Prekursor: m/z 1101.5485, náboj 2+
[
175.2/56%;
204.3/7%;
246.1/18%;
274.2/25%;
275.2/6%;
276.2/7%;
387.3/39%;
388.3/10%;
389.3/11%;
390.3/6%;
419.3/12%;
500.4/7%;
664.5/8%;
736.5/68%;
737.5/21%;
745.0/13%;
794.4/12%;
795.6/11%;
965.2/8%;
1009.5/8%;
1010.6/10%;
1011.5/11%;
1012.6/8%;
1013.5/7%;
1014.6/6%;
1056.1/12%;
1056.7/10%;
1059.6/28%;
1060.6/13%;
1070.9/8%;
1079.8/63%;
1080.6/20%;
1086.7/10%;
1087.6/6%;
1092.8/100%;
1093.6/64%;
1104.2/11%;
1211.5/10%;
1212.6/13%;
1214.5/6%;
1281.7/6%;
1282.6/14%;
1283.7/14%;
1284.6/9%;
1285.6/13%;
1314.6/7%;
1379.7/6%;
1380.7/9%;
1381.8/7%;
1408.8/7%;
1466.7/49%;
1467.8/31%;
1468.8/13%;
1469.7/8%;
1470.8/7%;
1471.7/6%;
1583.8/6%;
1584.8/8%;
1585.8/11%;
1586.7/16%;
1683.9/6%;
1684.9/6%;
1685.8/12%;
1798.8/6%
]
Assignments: 175.2 = y1; 794.4 = y6; 1009.5 = y9; 1379.7 = y13; 1466.7 = y14; 965.2 = y18++; 274.2 = b2; 387.3 = b3; 500.4 = b4; 736.5 = b6; 1408.8 = b14; 1585.8 = y15-H2O; 1586.7 = y15-NH3; 1685.8 = y16-NH3; 1798.8 = y17-NH3; 246.1 = a2; 1092.8 = precursor-H2O++; 388.3 = b3 13C; 737.5 = b6 13C; 1467.8 = y14 13C
Likeliest peptide: C(+57.02)LLLVDSVASLGGTPLYMDR plus a sodium ion in place of a proton (+21.982 Da), site not determined (0.40)
Measured neutral mass: 2201.082 Da

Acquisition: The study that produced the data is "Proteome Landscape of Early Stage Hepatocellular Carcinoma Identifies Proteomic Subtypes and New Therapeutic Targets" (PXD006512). The sample was obtained from Homo sapiens. Protein digestion was performed with trypsin. Peptides were fragmented with HCD and the spectra were recorded on Orbitrap Fusion. Fragments were measured at unit resolution, so match them within 0.5 m/z.